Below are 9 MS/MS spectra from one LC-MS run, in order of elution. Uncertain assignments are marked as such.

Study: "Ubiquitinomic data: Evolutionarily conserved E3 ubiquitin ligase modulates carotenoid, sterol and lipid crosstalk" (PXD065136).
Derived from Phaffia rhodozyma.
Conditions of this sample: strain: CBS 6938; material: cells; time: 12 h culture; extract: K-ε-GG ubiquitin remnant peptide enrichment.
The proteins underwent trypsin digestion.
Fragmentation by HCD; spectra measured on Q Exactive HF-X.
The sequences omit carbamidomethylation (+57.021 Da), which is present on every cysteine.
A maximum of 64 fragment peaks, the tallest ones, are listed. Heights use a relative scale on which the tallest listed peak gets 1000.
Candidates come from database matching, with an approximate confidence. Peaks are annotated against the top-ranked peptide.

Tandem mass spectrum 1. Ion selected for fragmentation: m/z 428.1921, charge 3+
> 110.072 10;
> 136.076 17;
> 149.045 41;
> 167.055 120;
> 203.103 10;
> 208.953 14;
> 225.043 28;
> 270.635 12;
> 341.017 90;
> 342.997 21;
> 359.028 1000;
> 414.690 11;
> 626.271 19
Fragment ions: 414.690 is y_6 2+, 110.072 is Imm-H, 136.076 is Imm-Y
Best candidate: GAYYHEYHSR
Estimated confidence: 60%

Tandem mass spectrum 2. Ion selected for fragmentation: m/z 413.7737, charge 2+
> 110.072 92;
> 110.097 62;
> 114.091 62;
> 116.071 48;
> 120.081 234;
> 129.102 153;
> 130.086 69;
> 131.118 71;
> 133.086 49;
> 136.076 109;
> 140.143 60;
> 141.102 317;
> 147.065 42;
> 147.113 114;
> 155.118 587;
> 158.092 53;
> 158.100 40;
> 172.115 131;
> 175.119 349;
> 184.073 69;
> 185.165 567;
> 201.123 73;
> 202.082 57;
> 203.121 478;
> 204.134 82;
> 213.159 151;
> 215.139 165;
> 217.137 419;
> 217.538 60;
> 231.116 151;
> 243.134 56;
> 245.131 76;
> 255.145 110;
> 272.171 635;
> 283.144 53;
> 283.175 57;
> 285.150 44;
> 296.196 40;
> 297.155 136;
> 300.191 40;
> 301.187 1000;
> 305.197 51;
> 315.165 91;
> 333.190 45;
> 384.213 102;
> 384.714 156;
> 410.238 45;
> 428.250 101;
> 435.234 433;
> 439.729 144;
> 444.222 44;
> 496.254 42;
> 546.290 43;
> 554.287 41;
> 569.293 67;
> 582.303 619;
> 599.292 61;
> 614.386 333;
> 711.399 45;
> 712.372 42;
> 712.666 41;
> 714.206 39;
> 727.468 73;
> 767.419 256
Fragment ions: 147.113 is y_1, 204.134 is y_2, 301.187 is y_3, 614.386 is y_6, 727.468 is y_7, 213.159 is b_2, 300.191 is b_3, 129.102 is y_1-H2O, 130.086 is y_1-NH3, 283.175 is y_3-H2O, 185.165 is a_2
Best candidate: VLSLLPGK
Estimated confidence: 99%
Molecular formula: C39H71N9O10
Precursor error: +0.6 ppm
Cleavages seen: 6 of 7
Source protein: Carboxypeptidase s (A0A0F7SHB6)

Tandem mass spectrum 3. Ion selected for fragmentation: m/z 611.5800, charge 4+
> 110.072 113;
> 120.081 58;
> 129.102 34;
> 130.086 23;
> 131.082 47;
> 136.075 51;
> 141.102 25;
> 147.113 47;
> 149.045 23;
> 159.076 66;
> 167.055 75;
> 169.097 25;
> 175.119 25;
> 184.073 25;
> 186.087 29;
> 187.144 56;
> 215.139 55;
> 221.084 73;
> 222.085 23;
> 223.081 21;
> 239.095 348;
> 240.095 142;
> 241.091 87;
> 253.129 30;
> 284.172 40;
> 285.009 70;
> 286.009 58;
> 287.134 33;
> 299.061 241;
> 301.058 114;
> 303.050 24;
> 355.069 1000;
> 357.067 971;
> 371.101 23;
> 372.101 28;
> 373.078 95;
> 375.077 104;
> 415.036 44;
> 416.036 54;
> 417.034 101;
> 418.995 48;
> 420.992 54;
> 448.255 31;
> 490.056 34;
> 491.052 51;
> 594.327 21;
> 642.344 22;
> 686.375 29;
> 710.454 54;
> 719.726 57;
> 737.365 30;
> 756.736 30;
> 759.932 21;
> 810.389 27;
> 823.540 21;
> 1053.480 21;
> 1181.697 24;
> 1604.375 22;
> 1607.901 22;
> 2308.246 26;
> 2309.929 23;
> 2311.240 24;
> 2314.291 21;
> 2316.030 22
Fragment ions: 147.113 is y_1, 284.172 is y_2, 710.454 is y_6, 823.540 is y_7, 759.932 is y_14 2+, 719.726 is y_20 3+, 159.076 is b_2, 287.134 is b_3, 129.102 is y_1-H2O, 130.086 is y_1-NH3, 131.082 is a_2, 110.072 is Imm-H
Best candidate: TGQTLEGTHSISSPSHISLLIHK
Estimated confidence: 90%
Molecular formula: C106H175N31O35
Precursor error: +1.7 ppm
Cleavages seen: 7 of 22
Source protein: DNA-dependent RNA polymerase I (A0A0F7SF69)

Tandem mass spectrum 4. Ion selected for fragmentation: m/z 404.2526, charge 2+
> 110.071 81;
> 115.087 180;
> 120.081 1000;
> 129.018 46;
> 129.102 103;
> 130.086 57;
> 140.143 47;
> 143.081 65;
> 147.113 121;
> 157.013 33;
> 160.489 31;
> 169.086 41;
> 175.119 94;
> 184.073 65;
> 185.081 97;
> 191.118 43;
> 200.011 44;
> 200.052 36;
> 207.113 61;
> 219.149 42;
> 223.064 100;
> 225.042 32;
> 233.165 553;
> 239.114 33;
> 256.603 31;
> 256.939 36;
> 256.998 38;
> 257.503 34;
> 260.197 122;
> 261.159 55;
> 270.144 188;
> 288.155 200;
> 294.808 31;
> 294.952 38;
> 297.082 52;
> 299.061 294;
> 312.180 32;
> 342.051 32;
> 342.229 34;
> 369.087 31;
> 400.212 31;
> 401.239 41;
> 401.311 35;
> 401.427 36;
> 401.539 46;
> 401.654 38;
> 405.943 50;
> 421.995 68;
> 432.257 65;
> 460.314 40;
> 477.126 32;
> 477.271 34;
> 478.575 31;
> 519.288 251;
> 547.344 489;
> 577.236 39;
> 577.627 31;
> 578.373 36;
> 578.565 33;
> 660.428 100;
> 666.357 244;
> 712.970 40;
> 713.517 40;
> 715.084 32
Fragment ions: 147.113 is y_1, 260.197 is y_2, 460.314 is y_4, 547.344 is y_5, 660.428 is y_6, 261.159 is b_2, 129.102 is y_1-H2O, 130.086 is y_1-NH3, 233.165 is a_2, 270.144 is internal ISS-H2O, 288.155 is internal ISS, 401.239 is internal ISSL, 120.081 is Imm-F
Best candidate: FISSLLK
Estimated confidence: 99%
Molecular formula: C39H66N8O10
Precursor error: +0.6 ppm
Cleavages seen: 5 of 6
Source protein: WD repeat protein WDR4 (A0A0F7SND9)

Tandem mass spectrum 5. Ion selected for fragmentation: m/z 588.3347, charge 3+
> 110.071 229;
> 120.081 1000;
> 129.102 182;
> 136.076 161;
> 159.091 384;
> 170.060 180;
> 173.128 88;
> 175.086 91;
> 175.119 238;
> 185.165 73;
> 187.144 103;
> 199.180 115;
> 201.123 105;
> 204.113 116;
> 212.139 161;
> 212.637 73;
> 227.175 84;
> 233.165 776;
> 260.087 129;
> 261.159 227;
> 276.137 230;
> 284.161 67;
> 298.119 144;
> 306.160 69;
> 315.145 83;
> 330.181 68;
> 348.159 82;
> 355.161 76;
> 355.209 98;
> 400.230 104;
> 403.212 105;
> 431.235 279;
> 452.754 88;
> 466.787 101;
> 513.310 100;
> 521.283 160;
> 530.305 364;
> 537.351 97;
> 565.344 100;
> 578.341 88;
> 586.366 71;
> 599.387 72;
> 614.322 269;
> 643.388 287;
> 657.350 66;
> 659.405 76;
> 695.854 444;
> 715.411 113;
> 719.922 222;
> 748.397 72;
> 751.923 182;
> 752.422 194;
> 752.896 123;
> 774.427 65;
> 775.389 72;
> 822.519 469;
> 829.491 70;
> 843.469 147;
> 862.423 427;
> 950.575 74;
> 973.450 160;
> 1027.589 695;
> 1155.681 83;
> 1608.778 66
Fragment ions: 175.119 is y_1, 431.235 is y_4, 530.305 is y_5, 643.388 is y_6, 829.491 is y_8, 1027.589 is y_10, 1155.681 is y_11, 578.341 is y_11 2+, 751.923 is y_14 2+, 261.159 is b_2, 719.922 is y_14-CH4SO 2+, 330.181 is b_3-H2O, 233.165 is a_2, 348.159 is internal SLM(ox), 120.081 is Imm-F, 752.422 is y_14 2+ M+1
Best candidate: FLSLM(ox)KPTSVIVNAAR
Estimated confidence: 99%
Molecular formula: C79H135N21O22S
Precursor error: +0.6 ppm
Cleavages seen: 8 of 15
Source protein: Glyoxylate/hydroxypyruvate reductase (D-isomer-specific 2-hydroxy acid dehydrogenase superfamily) (A0A0F7SEH8)

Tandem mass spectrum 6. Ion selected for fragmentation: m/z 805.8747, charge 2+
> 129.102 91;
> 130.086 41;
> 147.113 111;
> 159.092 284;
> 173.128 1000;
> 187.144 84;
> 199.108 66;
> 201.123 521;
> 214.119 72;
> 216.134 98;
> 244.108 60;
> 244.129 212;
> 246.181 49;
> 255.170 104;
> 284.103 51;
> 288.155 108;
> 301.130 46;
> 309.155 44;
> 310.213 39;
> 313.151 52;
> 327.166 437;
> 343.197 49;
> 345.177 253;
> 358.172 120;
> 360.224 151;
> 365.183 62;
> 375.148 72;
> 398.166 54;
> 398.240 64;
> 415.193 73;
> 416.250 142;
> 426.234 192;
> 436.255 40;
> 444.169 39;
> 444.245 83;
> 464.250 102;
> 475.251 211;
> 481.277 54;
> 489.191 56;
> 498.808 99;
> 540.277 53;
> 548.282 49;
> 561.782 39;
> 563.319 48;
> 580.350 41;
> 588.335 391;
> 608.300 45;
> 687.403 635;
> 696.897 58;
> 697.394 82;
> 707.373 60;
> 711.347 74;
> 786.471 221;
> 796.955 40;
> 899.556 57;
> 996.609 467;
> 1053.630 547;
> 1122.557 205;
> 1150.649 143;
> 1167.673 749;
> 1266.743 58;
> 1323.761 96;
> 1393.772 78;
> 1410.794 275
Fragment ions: 147.113 is y_1, 548.282 is y_4, 711.347 is y_5, 1122.557 is y_9, 561.782 is y_9 2+, 375.148 is b_3, 489.191 is b_4, 129.102 is y_1-H2O, 130.086 is y_1-NH3, 159.092 is Imm-W
Best candidate: MGWNPTNVYNTWK
Estimated confidence: 90%
Molecular formula: C74H103N19O20S
Precursor error: +0.1 ppm
Cleavages seen: 5 of 12
Source protein: RNA-binding S4 domain (A0A0F7SNM0)
Probably mixed in: TVSGVNGPLVVLDNVK, charge 2, m/z 805.96; its peaks: 201.123 is b_2, 246.181 is y_2, 288.155 is b_3, 345.177 is b_4, 360.224 is y_3, 444.245 is b_5, 475.251 is y_4, 588.335 is y_5, 687.403 is y_6, 786.471 is y_7, 899.556 is y_8, 996.609 is y_9, 1053.630 is y_10, 1167.673 is y_11, 1266.743 is y_12, 1323.761 is y_13, 1410.794 is y_14

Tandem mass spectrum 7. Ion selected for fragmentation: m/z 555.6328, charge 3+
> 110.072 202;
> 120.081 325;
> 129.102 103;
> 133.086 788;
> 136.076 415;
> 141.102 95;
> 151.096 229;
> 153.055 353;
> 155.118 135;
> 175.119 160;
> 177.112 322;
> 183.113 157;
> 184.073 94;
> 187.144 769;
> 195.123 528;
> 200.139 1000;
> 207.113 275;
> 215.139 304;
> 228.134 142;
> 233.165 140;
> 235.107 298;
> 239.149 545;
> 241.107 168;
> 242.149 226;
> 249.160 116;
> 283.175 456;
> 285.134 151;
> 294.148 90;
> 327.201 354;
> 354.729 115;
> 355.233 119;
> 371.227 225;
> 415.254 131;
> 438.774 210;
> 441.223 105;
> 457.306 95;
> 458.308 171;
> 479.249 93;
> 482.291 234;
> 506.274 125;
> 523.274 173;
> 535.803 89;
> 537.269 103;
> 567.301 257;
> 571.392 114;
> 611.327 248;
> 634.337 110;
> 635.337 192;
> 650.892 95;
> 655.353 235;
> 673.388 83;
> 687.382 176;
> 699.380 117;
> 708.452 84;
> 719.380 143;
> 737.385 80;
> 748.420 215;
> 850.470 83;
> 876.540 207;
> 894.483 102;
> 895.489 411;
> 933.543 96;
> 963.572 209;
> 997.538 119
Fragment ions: 294.148 is y_2, 537.269 is y_5, 737.385 is y_7, 850.470 is y_8, 997.538 is y_9, 719.380 is y_13 2+, 228.134 is b_2, 129.102 is y_1-H2O, 673.388 is y_7-CH4SO, 933.543 is y_9-CH4SO, 687.382 is y_13-CH4SO 2+, 200.139 is a_2, 110.072 is Imm-H, 120.081 is Imm-F
Best candidate: NIGFVHFLSIATAM(ox)K
Estimated confidence: 90%
Molecular formula: C77H121N19O20S
Precursor error: +0.6 ppm
Cleavages seen: 6 of 14
Source protein: Rna-binding protein nrd1 (A0A0F7SMR7)

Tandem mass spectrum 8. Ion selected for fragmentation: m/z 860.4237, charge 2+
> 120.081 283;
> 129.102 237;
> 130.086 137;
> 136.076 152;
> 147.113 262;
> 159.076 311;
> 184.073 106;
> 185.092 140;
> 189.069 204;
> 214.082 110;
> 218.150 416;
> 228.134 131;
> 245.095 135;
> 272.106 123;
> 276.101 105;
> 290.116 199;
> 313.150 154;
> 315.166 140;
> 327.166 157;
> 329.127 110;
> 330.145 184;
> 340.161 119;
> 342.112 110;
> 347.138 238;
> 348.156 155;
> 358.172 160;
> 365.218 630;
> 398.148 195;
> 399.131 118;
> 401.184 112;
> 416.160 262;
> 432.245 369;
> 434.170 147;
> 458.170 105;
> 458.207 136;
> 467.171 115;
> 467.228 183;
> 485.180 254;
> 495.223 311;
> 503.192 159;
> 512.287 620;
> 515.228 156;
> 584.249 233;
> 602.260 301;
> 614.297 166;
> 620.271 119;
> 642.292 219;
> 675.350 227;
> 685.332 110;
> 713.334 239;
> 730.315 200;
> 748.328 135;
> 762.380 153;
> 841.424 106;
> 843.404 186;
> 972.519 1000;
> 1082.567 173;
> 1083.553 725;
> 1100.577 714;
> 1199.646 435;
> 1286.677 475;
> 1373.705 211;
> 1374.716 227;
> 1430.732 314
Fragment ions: 147.113 is y_1, 218.150 is y_2, 365.218 is y_3, 512.287 is y_4, 675.350 is y_5, 762.380 is y_6, 972.519 is y_8, 1100.577 is y_9, 1199.646 is y_10, 1286.677 is y_11, 1373.705 is y_12, 1430.732 is y_13, 159.076 is b_2, 290.116 is b_3, 347.138 is b_4, 434.170 is b_5, 620.271 is b_7, 748.328 is b_8, 129.102 is y_1-H2O, 130.086 is y_1-NH3, 841.424 is y_7-H2O, 1082.567 is y_9-H2O, 1083.553 is y_9-NH3, 272.106 is b_3-H2O, 329.127 is b_4-H2O, 416.160 is b_5-H2O, 503.192 is b_6-H2O, 602.260 is b_7-H2O, 730.315 is b_8-H2O, 843.404 is b_9-H2O, 185.092 is internal PS, 189.069 is internal GM, 228.134 is internal VQ, 276.101 is internal MGS, 315.166 is internal SVQ, 330.145 is internal PSY-H2O, 348.156 is internal PSY, 458.207 is internal YFF, 495.223 is internal PSYF, 642.292 is internal PSYFF, 713.334 is internal PSYFFA, 120.081 is Imm-F, 136.076 is Imm-Y, 1374.716 is y_12 M+1
Best candidate: TGMGSSVQLPSYFFAK
Estimated confidence: 99%
Molecular formula: C79H118N18O23S
Precursor error: -0.5 ppm
Cleavages seen: 13 of 15
Source protein: Oxaloacetate carrier (A0A0F7SE59)

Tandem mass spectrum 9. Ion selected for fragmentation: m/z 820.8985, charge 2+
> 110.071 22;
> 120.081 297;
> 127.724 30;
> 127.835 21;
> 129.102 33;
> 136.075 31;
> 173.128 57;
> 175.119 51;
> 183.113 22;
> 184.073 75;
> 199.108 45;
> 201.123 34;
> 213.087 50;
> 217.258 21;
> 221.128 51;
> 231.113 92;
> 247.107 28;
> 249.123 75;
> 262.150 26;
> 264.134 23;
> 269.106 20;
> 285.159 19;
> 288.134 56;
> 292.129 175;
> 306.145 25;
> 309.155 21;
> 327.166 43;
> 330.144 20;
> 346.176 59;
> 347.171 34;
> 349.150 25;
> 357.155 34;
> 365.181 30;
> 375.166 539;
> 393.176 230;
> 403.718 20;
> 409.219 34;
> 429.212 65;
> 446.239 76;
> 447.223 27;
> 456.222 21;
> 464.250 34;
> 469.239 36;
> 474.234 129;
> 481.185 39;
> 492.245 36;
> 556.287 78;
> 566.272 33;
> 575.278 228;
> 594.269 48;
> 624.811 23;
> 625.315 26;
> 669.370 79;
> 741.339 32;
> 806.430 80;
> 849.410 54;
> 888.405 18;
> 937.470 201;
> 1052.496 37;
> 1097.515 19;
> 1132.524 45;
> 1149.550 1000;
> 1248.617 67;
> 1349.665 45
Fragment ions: 175.119 is y_1, 262.150 is y_2, 409.219 is y_3, 556.287 is y_4, 669.370 is y_5, 806.430 is y_6, 937.470 is y_7, 469.239 is y_7 2+, 1052.496 is y_8, 1149.550 is y_9, 575.278 is y_9 2+, 1248.617 is y_10, 624.811 is y_10 2+, 1349.665 is y_11, 292.129 is b_3, 393.176 is b_4, 492.245 is b_5, 1132.524 is y_9-NH3, 566.272 is y_9-H2O 2+, 375.166 is b_4-H2O, 474.234 is b_5-H2O, 264.134 is a_3, 365.181 is a_4, 464.250 is a_5, 173.128 is internal TV-CO, 183.113 is internal TV-H2O, 201.123 is internal TV, 213.087 is internal PD, 221.128 is internal FT-CO, 231.113 is internal FT-H2O, 249.123 is internal FT, 269.106 is internal MH, 288.134 is internal GFT-H2O, 306.145 is internal GFT, 481.185 is internal PDMH, 594.269 is internal PDMHL, 741.339 is internal PDMHLF, 110.071 is Imm-H, 120.081 is Imm-F, 625.315 is y_10 2+ M+1
Best candidate: SGFTVPDMHLFFSR
Estimated confidence: 99%
Molecular formula: C76H109N19O20S
Precursor error: +0.5 ppm
Cleavages seen: 11 of 13
Source protein: Endoplasmic reticulum glucose-regulated protein (GRP94/endoplasmin), HSP90 family (A0A0F7SQF2)